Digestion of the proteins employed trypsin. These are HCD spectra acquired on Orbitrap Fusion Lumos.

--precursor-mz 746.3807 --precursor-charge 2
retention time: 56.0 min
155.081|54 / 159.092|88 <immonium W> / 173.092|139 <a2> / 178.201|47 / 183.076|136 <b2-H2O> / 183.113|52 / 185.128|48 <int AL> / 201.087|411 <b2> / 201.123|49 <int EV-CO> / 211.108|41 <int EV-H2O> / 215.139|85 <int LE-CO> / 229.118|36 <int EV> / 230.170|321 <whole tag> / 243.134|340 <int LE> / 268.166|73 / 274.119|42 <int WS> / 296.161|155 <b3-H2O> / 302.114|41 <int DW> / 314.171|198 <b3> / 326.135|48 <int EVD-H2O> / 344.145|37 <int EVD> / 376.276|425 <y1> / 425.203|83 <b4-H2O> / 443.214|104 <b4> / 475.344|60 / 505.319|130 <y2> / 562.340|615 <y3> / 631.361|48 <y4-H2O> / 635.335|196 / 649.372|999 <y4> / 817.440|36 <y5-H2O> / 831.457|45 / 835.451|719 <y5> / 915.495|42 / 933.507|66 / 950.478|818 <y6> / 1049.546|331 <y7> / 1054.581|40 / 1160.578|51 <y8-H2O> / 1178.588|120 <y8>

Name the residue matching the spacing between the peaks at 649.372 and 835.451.
Gap 186.079: tryptophan (W), residue mass 186.079.

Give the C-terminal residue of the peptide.
Lysine, symbol K.

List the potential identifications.
EALEVDWSGEK[TMT6plex]
Confidence in the match: high, 99%

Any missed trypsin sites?
There are none.